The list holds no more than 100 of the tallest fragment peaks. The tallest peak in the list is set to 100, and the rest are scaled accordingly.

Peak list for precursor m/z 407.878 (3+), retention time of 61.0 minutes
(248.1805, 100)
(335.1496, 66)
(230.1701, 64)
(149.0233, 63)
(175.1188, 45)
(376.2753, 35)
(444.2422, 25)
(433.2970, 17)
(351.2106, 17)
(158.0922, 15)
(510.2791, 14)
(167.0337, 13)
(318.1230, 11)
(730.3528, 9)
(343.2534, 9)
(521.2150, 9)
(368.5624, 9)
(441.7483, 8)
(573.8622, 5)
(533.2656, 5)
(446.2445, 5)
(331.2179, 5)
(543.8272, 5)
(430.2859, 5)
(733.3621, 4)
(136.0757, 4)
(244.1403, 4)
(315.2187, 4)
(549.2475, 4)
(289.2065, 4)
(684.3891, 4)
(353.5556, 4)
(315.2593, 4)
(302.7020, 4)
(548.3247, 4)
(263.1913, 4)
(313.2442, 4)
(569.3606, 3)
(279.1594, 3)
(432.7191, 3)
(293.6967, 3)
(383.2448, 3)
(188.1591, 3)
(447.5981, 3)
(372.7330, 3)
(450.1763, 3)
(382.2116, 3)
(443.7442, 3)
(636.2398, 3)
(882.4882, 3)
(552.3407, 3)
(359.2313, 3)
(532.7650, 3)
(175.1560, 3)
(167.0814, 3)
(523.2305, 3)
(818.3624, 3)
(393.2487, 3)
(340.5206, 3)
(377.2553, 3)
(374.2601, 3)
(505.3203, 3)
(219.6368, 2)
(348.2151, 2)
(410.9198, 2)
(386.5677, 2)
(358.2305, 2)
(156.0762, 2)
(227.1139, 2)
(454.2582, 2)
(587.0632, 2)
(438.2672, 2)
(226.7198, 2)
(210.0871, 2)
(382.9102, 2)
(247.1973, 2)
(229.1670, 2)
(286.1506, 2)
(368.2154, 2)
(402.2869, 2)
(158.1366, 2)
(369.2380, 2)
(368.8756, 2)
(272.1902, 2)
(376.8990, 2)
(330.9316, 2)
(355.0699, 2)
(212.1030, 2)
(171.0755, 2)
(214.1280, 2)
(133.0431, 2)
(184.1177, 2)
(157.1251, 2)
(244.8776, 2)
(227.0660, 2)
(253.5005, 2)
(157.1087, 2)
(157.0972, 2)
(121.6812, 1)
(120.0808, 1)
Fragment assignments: C(cam) immonium 133.0431, y1-18 157.1087, y1-17 158.0922, y1 175.1188, whole tag 230.1701, b3^2 293.6967, a1 315.2593, y2-17 318.1230, y2 335.1496, b1 343.2534, b4^2 351.2106, a2 402.2869, b2 430.2859, b6^2 444.2422, y3 450.1763, y4 521.2150, b3-17 569.3606, y5 636.2398, b4-17 684.3891
Best candidate: [TMT6plex]-ISRDADC[Carbamidomethyl]R (0.99)
Formula: C45[13C]4H85N16[15N]O17S; Matched intensity: 38%; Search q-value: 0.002; Source protein: Delta(3,5)-Delta(2,4)-dienoyl-CoA isomerase, mitochondrial (ECH1, Q13011); Organism: Homo sapiens; Neutral mass: 1220.612 Da

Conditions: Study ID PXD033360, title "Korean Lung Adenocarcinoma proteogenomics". Material from Homo sapiens was analysed. Sample conditions: material: lung tissue; clinical group: never-smoker lung adenocarcinoma without EGFR or ALK alteration; extract: tryptic peptides, high-pH reversed-phase fraction, global proteome; fraction: 3. Peptides were generated by digestion with trypsin. Instrument: Q Exactive, HCD.